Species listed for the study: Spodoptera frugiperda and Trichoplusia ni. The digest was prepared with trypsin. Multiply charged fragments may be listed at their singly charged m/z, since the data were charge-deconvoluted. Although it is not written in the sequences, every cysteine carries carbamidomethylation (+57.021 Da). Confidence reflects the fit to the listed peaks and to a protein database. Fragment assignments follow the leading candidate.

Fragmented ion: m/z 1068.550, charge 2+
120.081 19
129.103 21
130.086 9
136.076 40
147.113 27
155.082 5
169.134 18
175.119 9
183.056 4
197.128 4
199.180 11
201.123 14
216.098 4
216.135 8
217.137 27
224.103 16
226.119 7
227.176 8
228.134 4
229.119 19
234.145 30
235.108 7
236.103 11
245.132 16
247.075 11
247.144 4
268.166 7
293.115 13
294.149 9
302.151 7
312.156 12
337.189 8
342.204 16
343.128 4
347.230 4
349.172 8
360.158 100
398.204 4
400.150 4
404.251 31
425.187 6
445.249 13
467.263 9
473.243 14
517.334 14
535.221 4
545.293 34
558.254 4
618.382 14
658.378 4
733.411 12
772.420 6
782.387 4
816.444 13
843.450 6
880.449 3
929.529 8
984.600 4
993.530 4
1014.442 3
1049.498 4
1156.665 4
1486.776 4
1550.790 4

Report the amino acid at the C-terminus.
Residue: lysine (K).

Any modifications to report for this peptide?
Yes, the peptide carries oxidation on M12.

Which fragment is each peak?
y1+ +K	147.113
y2+ +S	234.145
y3+ +L	347.230
y4+ +G	404.251
y5+ +L	517.334
y6+ +T	618.382
y7+ +D	733.411
y8+ +M[Oxidation]	880.449
y9+ +L	993.530
b2+ +IM	245.132
b3+ +D	360.158
b4+ +L	473.243
y1-H2O+	129.103
y1-NH3+	130.086
y2-H2O+	216.135
y8-CH4SO+	816.444
y9-CH4SO+	929.529
y10-NH3++	545.293
y11-CH4SO+	1156.665
y14-CH4SO+	1486.776
a2+	217.137
a4+	445.249
int(LL-CO)	199.180
int(LS)	201.123
int(NT)	216.098
int(LL)	227.176
int(NL)	228.134
int(DL)	229.119
int(MD)	247.075
int(DLL)	342.204

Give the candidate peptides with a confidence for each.
* IMDLLDNTNLLM[Oxidation]DTLGLSK, probability 0.99

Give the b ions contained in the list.
b2, b3 and b4.

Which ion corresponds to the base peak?
m/z: 360.158 | Ion: b3+ | Description: the first 3 residues (IMD), charge 1+

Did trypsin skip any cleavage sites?
No missed sites.